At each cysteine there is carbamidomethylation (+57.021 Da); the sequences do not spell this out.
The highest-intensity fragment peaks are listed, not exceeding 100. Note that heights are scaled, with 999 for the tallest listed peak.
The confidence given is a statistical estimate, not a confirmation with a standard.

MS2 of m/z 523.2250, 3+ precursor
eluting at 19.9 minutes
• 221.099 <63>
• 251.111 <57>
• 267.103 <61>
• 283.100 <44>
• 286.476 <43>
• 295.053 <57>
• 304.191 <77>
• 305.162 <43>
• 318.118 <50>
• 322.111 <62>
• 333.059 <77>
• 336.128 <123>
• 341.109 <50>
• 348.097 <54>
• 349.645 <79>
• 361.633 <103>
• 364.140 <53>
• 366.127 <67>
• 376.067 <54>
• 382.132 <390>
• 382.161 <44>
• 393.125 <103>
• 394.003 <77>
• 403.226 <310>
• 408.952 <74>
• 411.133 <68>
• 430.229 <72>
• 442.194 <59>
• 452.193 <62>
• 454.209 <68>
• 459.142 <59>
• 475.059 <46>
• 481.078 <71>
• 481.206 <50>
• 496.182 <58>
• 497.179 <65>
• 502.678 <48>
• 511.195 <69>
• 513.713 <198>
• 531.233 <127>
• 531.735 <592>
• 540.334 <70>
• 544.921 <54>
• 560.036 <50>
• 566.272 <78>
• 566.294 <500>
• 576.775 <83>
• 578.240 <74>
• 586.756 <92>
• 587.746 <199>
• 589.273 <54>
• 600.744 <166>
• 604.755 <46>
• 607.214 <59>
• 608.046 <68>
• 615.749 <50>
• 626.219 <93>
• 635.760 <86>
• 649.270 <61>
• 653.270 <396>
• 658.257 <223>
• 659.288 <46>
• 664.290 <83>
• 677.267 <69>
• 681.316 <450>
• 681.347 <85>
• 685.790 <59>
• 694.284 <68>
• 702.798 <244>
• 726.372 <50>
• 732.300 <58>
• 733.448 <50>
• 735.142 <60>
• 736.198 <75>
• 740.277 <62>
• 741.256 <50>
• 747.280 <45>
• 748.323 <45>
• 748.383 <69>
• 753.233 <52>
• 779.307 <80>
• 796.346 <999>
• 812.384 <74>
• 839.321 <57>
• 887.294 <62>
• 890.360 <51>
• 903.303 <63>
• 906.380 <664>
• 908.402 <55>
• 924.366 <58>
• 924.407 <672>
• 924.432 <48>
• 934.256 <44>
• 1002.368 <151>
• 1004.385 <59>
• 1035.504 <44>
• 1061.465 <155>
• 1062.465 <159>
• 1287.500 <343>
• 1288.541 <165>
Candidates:
* YVDEHQDDYVER (0.99)
Modified residues: none; Formula: C67H94N18O26; Calculated mass: 1566.6587 Da; Precursor mass error: -3.5 ppm; Intensity explained: 49%; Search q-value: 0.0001; Observed mass: 1566.653 Da
Fragment ions:
m/z 382.13: DEH internal
m/z 403.23: y3
m/z 481.21: VDEH internal
m/z 531.23: y8++
m/z 566.29: y4
m/z 586.76: y9-H2O++
m/z 653.27: y10++
m/z 664.29: y5-NH3
m/z 681.32: y5
m/z 694.28: y11-NH3++
m/z 702.80: y11++
m/z 779.31: y6-NH3
m/z 796.35: y6
m/z 906.38: y7-H2O
m/z 924.41: y7
m/z 1002.37: b8
m/z 1061.47: y8
m/z 1062.47: y8 iso1
m/z 1287.50: y10-H2O

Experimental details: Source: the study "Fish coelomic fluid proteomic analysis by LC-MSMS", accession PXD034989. enzyme=trypsin. Instrument: timsTOF Pro.